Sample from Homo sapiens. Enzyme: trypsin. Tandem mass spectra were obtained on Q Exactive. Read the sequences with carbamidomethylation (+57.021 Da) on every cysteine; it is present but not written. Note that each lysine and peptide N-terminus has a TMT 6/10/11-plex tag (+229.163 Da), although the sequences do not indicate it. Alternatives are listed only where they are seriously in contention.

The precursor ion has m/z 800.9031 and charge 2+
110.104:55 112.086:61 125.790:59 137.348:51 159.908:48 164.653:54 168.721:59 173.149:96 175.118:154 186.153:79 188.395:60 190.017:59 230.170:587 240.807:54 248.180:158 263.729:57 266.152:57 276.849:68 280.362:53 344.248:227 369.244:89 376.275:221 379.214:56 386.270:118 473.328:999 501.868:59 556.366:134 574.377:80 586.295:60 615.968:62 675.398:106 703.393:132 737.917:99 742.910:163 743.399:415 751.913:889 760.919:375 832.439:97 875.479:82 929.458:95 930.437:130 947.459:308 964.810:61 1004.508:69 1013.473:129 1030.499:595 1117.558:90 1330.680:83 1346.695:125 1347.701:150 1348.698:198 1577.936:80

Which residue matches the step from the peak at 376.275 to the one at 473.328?
Observed 97.053, residue mass 97.053, matched to proline (P).

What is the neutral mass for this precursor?
First m/z − 1.00728, then × 2: 1599.792 Da.

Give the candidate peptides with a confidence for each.
RTSEEDT(ph)PK
ID confidence: 99%

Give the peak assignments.
112.086	imm. R-NH3
230.170	tag ion
376.275	y1
386.270	b1
473.328	y2
556.366	y3-H3PO4
675.398	a4
703.393	b4
751.913	parent-H3PO4 2+
832.439	b5
929.458	b6-H2O
930.437	b6-NH3
947.459	b6
1030.499	b7-H3PO4
1117.558	y8-H3PO4